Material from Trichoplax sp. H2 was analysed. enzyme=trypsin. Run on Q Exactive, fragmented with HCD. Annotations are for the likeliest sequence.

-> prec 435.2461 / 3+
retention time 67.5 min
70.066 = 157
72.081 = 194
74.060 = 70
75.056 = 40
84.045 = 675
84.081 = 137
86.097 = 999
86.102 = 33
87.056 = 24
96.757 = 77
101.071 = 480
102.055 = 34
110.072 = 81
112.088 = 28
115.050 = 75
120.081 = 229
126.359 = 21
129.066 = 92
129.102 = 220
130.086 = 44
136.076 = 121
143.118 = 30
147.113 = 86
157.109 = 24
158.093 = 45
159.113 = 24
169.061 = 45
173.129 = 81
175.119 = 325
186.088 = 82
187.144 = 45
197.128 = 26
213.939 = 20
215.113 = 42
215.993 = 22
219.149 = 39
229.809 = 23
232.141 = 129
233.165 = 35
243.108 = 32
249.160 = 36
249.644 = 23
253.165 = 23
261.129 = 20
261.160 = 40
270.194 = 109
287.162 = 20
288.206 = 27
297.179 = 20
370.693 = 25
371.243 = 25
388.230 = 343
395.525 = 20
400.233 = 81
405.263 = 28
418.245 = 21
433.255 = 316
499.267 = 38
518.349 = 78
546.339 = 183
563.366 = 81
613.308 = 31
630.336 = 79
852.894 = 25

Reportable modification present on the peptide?
No modifications to list.

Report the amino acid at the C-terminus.
Residue: arginine (R).

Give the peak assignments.
175.119 y1 +R, 232.141 y2 +G, 388.230 y4 +GV, 287.162 y6^2 +GQ, 630.336 y7 +G, 270.194 b2 +RI, 433.255 b3 +Y, 546.339 b4 +L, 157.109 y1-H2O, 158.093 y1-NH3, 215.113 y2-NH3, 499.267 y5-NH3, 613.308 y7-NH3, 253.165 b2-NH3, 405.263 a3, 518.349 a4, 87.056 internal-GG-CO, 115.050 internal-GG, 186.088 internal-QG, 243.108 internal-QGG, 72.081 immonium V, 84.045 immonium Q-NH3, 86.097 immonium L/I, 101.071 immonium Q, 112.088 immonium R-NH3, 136.076 immonium Y

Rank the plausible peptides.
RIYLQGGQGVGR
Chance of being right: 0.99

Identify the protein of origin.
40S ribosomal protein S19 (TRIADDRAFT_38108, B3S4T5, Trichoplax adhaerens), residues 65 to 76.

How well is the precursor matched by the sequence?
Using the theoretical m/z of 435.2458, one obtains an error of +0.6 ppm.